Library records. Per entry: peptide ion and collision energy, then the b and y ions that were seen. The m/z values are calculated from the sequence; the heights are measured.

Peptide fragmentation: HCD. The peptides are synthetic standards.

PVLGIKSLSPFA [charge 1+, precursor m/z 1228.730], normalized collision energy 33
197.13(0.22) = b2
237.12(0.02) = y2
310.21(0.19) = b3
334.18(0.07) = y3
367.23(0.83) = b4
421.21(0.04) = y4
480.32(0.59) = b5
608.41(0.34) = b6
621.32(0.01) = y6
695.45(0.43) = b7
749.42(0.33) = y7
808.53(0.46) = b8
862.50(0.04) = y8
895.56(1.00) = b9
919.52(0.08) = y9
992.61(0.03) = b10
1032.61(0.10) = y10
1139.68(0.09) = b11

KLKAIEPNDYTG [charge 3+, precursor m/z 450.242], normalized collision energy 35
177.09(0.99) = y2
242.19(0.14) = b2
277.70(0.01) = b5^2+
342.23(0.06) = b6^2+
370.28(0.08) = b3
390.75(0.12) = b7^2+
441.32(0.06) = b4
447.77(0.19) = b8^2+
505.29(1.00) = b9^2+
554.40(0.17) = b5
586.82(0.03) = b10^2+
683.45(0.34) = b6
780.50(0.01) = b7
894.54(0.02) = b8
1009.57(0.16) = b9

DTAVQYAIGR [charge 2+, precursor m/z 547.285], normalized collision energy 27
175.12(0.02) = y1
217.08(0.13) = b2
232.14(0.15) = y2
288.12(0.35) = b3
345.22(0.09) = y3
354.20(0.04) = y6^2+
387.19(0.17) = b4
403.73(0.04) = y7^2+
416.26(0.21) = y4
439.25(0.01) = y8^2+
515.25(0.03) = b5
579.32(0.52) = y5
678.31(0.02) = b6
707.38(1.00) = y6
806.45(0.38) = y7
862.43(0.01) = b8
877.49(0.28) = y8

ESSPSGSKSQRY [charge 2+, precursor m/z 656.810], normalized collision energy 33
456.73(0.14) = y8^2+
505.26(1.00) = y9^2+
548.77(0.47) = y10^2+
553.27(0.20) = y4
566.27(0.14) = b11^2+
592.29(0.07) = y11^2+
681.37(0.11) = y5
768.40(0.08) = y6
825.42(0.19) = y7
912.45(0.26) = y8
1009.51(0.49) = y9
1096.54(0.10) = y10

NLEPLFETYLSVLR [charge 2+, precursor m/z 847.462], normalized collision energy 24
175.12(0.02) = y1
228.13(0.75) = b2
288.20(0.04) = y2
357.18(0.58) = b3
387.27(0.03) = y3
454.23(0.02) = b4
474.30(0.09) = y4
564.31(0.01) = y9^2+
567.31(0.03) = b5
587.39(0.06) = y5
620.85(0.01) = y10^2+
669.38(0.77) = y11^2+
714.38(0.04) = b6
733.90(0.10) = y12^2+
750.45(0.07) = y6
790.44(0.01) = y13^2+
843.42(0.02) = b7
851.50(0.13) = y7
944.47(0.01) = b8
980.54(0.16) = y8
1107.54(0.01) = b9
1127.61(0.16) = y9
1220.62(0.01) = b10
1240.69(0.04) = y10
1307.65(0.01) = b11
1337.75(1.00) = y11
1466.79(0.11) = y12
1519.80(0.01) = b13

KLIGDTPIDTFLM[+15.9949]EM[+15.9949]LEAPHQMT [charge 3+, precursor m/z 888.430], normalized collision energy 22
120.07(0.13) = y1
355.27(0.10) = b3
516.22(0.20) = y4
527.32(0.08) = b5
527.79(0.09) = b10^2+
601.33(0.09) = b11^2+
613.28(1.00) = y5
628.37(0.17) = b6
657.87(0.10) = b12^2+
675.28(0.10) = y11^2+
684.31(0.91) = y6
731.82(0.08) = y12^2+
795.91(0.21) = b14^2+
813.36(0.42) = y7
838.50(0.13) = b8
869.43(0.53) = b15^2+
925.97(0.27) = b16^2+
926.44(0.49) = y8
953.53(0.11) = b9
990.49(0.40) = b17^2+
1026.01(0.27) = b18^2+
1054.58(0.15) = b10
1073.48(0.18) = y9
1201.65(0.26) = b11
1202.52(0.16) = y10
1314.73(0.14) = b12
1461.77(0.08) = b13

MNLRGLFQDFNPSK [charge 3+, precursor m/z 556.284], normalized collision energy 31
147.11(0.22) = y1
234.14(0.08) = y2
246.09(0.22) = b2
258.14(0.03) = b4^2+
331.20(0.87) = y3
416.73(0.05) = b7^2+
418.20(0.03) = y7^2+
445.24(0.22) = y4
480.76(0.03) = b8^2+
491.74(0.04) = y8^2+
515.28(0.03) = b4
572.30(0.07) = b5
592.31(0.43) = y5
611.81(0.02) = b10^2+
654.84(0.14) = y11^2+
685.38(0.69) = b6
707.34(0.95) = y6
711.38(0.55) = y12^2+
717.35(0.03) = b12^2+
768.40(1.00) = y13^2+
832.45(0.52) = b7
835.39(0.36) = y7
960.51(0.03) = b8
982.46(0.07) = y8
1075.54(0.12) = b9
1152.57(0.03) = y10

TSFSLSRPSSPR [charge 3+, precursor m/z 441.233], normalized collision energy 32
175.12(0.04) = y1
189.09(0.12) = b2
272.15(0.01) = y5^2+
272.17(0.01) = y2
336.16(0.01) = b3
350.20(0.01) = y6^2+
359.20(0.01) = y3
393.71(0.09) = y7^2+
446.24(0.01) = y4
450.26(0.16) = y8^2+
493.77(0.75) = y9^2+
543.29(0.17) = y5
567.31(1.00) = y10^2+
574.29(0.01) = b11^2+
610.82(0.44) = y11^2+
786.42(0.01) = y7
876.46(0.01) = b8

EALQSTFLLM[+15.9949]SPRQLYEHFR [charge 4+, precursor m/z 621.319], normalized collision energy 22
175.12(0.05) = y1
201.09(0.37) = b2
314.17(0.13) = b3
442.23(0.11) = b4
444.90(0.03) = y10^3+
459.25(0.03) = y3
493.91(0.04) = y11^3+
529.26(0.03) = b5
531.60(0.13) = y12^3+
569.30(0.19) = y13^3+
588.29(0.04) = y4
618.32(0.54) = y14^3+
623.33(0.06) = y9^2+
630.31(0.02) = b6
652.00(0.36) = y15^3+
666.84(0.18) = y10^2+
681.02(1.00) = y16^3+
723.70(0.49) = y17^3+
740.36(0.24) = y11^2+
751.35(0.02) = y5
761.40(0.23) = y18^3+
796.90(0.26) = y12^2+
853.45(0.15) = y13^2+
890.46(0.03) = b8
926.98(0.10) = y14^2+
977.50(0.04) = y15^2+
1021.02(0.06) = y16^2+
1237.61(0.02) = b11

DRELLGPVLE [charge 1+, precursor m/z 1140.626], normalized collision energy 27
272.14(0.03) = b2
401.18(0.07) = b3
457.27(0.11) = y4
514.29(0.11) = y5
627.35(0.12) = b5
684.37(0.09) = b6
880.49(0.05) = b8
993.57(0.30) = b9
1025.60(1.00) = y9

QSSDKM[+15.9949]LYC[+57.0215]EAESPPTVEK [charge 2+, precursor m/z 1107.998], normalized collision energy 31
147.11(0.04) = y1
276.16(0.11) = y2
375.22(0.09) = y3
476.27(0.04) = y4
546.25(0.04) = b5
573.32(0.14) = y5
670.38(1.00) = y6
757.41(0.31) = y7
806.37(0.04) = b7
886.45(0.14) = y8
899.42(0.03) = y15^2+
957.49(0.14) = y9
1086.53(0.11) = y10
1246.56(0.18) = y11
1409.63(0.12) = y12

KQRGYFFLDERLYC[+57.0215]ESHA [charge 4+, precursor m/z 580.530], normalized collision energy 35
227.11(0.57) = y2
235.65(0.03) = b4^2+
314.15(0.27) = y3
317.18(0.09) = b5^2+
390.71(0.27) = b6^2+
413.26(0.03) = b3
443.19(0.05) = y4
464.25(0.28) = b7^2+
470.28(0.02) = b4
480.92(0.03) = b11^3+
518.24(0.07) = y8^2+
520.79(0.10) = b8^2+
572.97(0.04) = b13^3+
578.30(0.25) = b9^2+
582.76(1.00) = y9^2+
603.22(0.08) = y5
626.31(0.05) = b14^3+
633.35(0.12) = b5
640.27(0.40) = y10^2+
669.32(0.04) = b15^3+
688.32(0.07) = y16^3+
696.81(0.42) = y11^2+
720.87(0.02) = b11^2+
731.01(0.24) = y17^3+
766.28(0.05) = y6
770.35(0.26) = y12^2+
777.41(0.04) = b12^2+
780.42(0.14) = b6
843.88(0.04) = y13^2+
858.95(0.05) = b13^2+
879.37(0.03) = y7
927.48(0.06) = b7
938.96(0.02) = b14^2+
1003.48(0.06) = b15^2+